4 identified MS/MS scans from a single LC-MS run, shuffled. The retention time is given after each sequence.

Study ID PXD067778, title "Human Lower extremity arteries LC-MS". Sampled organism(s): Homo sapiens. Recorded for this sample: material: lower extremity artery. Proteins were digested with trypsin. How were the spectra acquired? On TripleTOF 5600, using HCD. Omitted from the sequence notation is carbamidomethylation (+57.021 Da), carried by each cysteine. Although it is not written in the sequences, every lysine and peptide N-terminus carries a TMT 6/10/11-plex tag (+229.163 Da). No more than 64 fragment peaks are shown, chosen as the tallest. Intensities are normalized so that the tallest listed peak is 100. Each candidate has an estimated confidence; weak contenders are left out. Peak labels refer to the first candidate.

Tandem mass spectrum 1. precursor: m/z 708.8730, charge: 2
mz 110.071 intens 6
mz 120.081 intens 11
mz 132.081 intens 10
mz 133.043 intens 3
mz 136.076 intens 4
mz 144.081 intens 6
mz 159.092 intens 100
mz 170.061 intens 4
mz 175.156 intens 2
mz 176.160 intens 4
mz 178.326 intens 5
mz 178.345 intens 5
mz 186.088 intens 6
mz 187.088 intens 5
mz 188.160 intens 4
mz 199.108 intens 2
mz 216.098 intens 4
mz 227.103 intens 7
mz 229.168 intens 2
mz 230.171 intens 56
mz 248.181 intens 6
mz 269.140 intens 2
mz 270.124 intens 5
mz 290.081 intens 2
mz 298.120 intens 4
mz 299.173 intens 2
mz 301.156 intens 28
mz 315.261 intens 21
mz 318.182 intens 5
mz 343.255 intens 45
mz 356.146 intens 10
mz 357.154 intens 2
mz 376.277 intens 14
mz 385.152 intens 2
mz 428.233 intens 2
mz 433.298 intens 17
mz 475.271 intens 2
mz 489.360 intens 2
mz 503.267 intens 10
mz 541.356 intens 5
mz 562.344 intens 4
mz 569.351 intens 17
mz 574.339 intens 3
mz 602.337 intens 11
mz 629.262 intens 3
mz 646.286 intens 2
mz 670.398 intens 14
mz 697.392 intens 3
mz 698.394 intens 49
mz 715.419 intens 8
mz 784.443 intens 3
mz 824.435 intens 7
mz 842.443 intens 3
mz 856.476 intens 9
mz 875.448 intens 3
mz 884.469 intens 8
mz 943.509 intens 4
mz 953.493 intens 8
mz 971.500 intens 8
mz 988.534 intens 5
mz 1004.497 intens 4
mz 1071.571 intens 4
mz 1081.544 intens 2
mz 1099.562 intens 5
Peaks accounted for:
  318.182 y2 +WL
  343.255 b1 +L
  569.351 b3 +PE
  698.394 b4 +E
  884.469 b5 +W
  971.500 b6 +S
  1099.562 b7 +Q
  428.233 y3-H2O
  953.493 b6-H2O
  1081.544 b7-H2O
  315.261 a1
  541.356 a3
  670.398 a4
  856.476 a5
  943.509 a6
  1071.571 a7
  199.108 int. PE-CO
  216.098 int. SQ
  227.103 int. PE
  356.146 int. PEE
  629.262 int. PEEWS
  159.092 W immonium
  230.171 cleaved tag
Top hit: LPEEWSQWL
Certainty: high
RT (min): 92.6

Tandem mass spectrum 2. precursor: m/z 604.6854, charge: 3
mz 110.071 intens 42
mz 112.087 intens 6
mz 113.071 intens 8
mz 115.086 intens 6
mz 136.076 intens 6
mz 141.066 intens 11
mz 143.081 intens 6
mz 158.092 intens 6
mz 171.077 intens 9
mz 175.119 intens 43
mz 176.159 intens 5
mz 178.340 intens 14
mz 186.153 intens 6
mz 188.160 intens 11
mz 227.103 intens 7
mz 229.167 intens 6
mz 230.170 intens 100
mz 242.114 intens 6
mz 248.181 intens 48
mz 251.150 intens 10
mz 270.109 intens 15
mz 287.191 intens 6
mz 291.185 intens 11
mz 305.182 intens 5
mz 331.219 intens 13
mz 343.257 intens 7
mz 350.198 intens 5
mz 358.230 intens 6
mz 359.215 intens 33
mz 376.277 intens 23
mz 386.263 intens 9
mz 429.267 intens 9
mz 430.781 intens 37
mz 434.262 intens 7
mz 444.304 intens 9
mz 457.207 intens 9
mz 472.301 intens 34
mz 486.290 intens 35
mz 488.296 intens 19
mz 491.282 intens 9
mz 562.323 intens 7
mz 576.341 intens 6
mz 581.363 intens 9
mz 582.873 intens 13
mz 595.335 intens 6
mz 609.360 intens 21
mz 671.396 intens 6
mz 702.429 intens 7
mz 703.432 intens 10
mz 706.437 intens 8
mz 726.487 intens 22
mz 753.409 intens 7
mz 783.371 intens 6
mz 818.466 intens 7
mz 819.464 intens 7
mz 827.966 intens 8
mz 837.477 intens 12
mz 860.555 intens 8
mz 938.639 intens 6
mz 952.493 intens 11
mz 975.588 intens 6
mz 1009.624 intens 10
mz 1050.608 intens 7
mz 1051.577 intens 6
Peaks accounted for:
  175.119 y1 +R
  860.555 y5
  430.781 y5++
  975.588 y6 +N(deam)
  488.296 y6++
  359.215 b1 +E
  472.301 b2 +L
  609.360 b3 +H
  305.182 b3++
  837.477 b5 +LD
  952.493 b6 +N(deam)
  819.464 b10++
  158.092 y1-NH3
  331.219 a1
  444.304 a2
  581.363 a3
  110.071 H immonium
  112.087 R-NH3 immonium
  230.170 cleaved tag
Top hit: ELHLDN(deam)NKLTR
Certainty: high
RT (min): 46.6

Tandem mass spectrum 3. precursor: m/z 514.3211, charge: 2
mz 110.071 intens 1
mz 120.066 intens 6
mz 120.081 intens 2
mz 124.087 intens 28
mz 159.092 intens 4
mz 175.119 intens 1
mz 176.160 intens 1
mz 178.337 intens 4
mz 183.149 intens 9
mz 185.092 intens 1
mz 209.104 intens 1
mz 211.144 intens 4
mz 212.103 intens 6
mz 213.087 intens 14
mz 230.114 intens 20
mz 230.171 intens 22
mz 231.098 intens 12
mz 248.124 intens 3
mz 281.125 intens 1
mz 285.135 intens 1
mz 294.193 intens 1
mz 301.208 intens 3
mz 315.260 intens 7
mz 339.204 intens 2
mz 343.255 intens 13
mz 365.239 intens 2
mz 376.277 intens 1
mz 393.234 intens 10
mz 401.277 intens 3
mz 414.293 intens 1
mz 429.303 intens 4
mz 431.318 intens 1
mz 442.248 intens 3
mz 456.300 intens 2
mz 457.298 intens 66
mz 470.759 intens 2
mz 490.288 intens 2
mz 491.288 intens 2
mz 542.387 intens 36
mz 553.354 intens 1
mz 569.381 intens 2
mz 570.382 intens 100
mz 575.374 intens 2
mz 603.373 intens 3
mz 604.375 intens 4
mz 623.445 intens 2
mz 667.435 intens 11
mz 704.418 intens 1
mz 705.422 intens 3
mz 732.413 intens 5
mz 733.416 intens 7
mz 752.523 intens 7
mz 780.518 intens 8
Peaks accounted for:
  120.066 y1 +T
  248.124 y2 +Q
  343.255 b1 +I
  457.298 b2 +N
  570.382 b3 +L
  667.435 b4 +P
  780.518 b5 +I
  230.114 y2-H2O
  231.098 y2-NH3
  553.354 b3-NH3
  315.260 a1
  429.303 a2
  542.387 a3
  752.523 a5
  183.149 int. LP-CO
  211.144 int. LP
  339.204 int. PIQ
  230.171 cleaved tag
Top hit: INLPIQT
Certainty: high
RT (min): 71.3

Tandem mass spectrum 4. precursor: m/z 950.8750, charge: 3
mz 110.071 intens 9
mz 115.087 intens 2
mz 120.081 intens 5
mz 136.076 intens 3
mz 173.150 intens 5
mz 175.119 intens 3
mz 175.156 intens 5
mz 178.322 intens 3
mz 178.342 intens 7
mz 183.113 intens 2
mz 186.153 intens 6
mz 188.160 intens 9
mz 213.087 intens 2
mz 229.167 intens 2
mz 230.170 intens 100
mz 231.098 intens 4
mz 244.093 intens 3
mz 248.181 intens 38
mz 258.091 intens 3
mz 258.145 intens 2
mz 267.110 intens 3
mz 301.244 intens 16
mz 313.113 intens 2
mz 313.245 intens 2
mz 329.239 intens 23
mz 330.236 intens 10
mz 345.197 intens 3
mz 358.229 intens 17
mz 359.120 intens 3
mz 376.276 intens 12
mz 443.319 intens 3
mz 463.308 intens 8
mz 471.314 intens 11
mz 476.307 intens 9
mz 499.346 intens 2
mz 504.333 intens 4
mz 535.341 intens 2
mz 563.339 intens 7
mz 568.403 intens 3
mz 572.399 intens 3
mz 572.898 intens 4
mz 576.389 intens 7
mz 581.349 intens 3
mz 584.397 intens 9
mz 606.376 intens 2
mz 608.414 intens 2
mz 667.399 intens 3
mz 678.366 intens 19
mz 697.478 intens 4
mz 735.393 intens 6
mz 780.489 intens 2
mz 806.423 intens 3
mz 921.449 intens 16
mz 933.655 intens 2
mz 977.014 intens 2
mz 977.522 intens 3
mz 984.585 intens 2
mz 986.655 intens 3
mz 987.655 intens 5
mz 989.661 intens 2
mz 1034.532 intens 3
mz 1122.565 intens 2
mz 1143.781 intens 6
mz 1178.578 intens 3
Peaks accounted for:
  376.276 y1 +K
  463.308 y2 +S
  576.389 y3 +L
  933.655 y4 +K
  1143.781 y6 +PL
  572.399 y6++
  329.239 b1 +V
  476.307 b2 +F
  563.339 b3 +S
  678.366 b4 +N(deam)
  735.393 b5 +G
  806.423 b6 +A
  921.449 b7 +D
  1034.532 b8 +L
  1178.578 b10 +SG
  301.244 a1
  535.341 a3
  244.093 int. N(deam)GA
  258.145 int. LSG
  359.120 int. N(deam)GAD
  568.403 int. PLK
  120.081 F immonium
  230.170 cleaved tag
  572.898 y6++ 13C
Top hit: VFSN(deam)GADLSGVTEEAPLKLSK
Certainty: high
RT (min): 75.1